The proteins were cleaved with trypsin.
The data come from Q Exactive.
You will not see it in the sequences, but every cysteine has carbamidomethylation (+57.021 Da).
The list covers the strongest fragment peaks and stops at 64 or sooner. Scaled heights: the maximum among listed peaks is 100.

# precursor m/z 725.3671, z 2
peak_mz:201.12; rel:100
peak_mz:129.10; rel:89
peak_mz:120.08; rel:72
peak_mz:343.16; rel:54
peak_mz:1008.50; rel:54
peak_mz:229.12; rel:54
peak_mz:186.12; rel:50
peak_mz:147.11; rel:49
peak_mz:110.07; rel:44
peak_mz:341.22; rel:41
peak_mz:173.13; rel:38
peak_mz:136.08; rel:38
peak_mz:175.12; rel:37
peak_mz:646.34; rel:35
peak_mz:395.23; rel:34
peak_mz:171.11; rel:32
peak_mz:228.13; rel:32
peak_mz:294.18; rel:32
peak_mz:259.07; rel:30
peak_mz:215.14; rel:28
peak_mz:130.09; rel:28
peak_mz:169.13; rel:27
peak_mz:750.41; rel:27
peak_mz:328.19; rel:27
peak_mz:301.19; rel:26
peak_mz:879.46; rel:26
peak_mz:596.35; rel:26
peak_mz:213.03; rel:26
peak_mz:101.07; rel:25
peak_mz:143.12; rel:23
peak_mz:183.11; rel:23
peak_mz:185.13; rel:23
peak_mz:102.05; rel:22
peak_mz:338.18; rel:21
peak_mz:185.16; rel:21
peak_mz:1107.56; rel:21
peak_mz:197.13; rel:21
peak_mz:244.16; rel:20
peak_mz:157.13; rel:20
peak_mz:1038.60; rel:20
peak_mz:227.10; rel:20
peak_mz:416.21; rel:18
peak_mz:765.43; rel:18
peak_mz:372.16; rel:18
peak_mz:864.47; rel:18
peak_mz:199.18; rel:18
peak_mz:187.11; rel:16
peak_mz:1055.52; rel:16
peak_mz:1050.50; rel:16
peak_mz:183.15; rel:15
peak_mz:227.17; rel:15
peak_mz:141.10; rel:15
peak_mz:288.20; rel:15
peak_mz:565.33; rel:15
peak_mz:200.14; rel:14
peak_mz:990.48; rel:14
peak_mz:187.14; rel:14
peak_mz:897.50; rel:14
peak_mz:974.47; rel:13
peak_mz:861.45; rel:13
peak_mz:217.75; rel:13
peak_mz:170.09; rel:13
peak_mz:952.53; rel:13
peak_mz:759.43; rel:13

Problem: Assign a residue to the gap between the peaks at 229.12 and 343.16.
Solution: Gap 114.04: asparagine (N), residue mass 114.04.

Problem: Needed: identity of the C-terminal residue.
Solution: It is lysine (K).

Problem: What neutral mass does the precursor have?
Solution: (m/z − 1.00728) × 2 = 1448.720 Da.

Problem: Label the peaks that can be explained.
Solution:
mz,ion
147.11,y1 +K
294.18,y2 +F
395.23,y3 +T
565.33,y5 +GI
750.41,y7 +GQ
879.46,y8 +E
1008.50,y9 +E
1107.56,y10 +V
229.12,b2 +DL
343.16,b3 +N
129.10,y1-18
130.09,y1-17
861.45,y8-18
990.48,y9-18
201.12,a2
101.07,imm Q
102.05,imm E
120.08,imm F

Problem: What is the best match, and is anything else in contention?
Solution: DLNVEEGQGITFK - firm, 99%

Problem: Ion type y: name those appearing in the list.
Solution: y1, y2, y3, y5, y7, y8, y9 and y10.

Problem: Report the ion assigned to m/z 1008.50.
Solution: Identity of m/z 1008.50: y9 - the last 9 residues (EEGQGITFK), charge 1+.